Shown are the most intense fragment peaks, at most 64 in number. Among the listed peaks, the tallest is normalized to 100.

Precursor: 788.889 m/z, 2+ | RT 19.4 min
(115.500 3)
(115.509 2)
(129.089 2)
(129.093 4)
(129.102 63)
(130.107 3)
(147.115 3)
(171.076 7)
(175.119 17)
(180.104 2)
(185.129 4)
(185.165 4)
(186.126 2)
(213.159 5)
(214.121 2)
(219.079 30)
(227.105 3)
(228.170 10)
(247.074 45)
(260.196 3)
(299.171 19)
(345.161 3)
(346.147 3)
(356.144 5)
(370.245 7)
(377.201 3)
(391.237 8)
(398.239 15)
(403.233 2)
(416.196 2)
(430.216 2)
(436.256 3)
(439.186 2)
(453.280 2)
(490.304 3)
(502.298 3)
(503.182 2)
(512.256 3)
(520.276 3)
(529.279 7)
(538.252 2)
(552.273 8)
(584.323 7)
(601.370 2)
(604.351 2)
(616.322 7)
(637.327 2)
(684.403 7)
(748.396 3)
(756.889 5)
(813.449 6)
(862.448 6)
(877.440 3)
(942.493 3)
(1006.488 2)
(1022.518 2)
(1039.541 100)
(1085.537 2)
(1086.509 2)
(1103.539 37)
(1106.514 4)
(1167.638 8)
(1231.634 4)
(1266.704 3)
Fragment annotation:
  175.119 y1
  403.233 y3
  502.298 y4
  601.370 y5
  748.396 y6
  877.440 y7
  1006.488 y8
  1103.539 y9
  552.273 y9^2
  1231.634 y10
  616.322 y10^2
  247.074 b2
  346.147 b3
  684.403 y6-CH4SO
  813.449 y7-CH4SO
  430.216 y7-H2O^2
  942.493 y8-CH4SO
  1039.541 y9-CH4SO
  1085.537 y9-H2O
  1086.509 y9-NH3
  520.276 y9-CH4SO^2
  1167.638 y10-CH4SO
  584.323 y10-CH4SO^2
  1266.704 y11-CH4SO
  219.079 a2
  756.889 precursor-CH4SO^2
  356.144 internal PEE
  503.182 internal PEEM(ox)
Candidates, best first:
1. DMVKPEEM(ox)VVLDR - very strong, 99%
PTMs: oxidation on M8; Molecular formula: C66H113N17O23S2; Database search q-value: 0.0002; Order not fixed by the main ion series: D1-M2, L11-D12

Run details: Proteolysis was carried out with trypsin. Fragmentation used: HCD.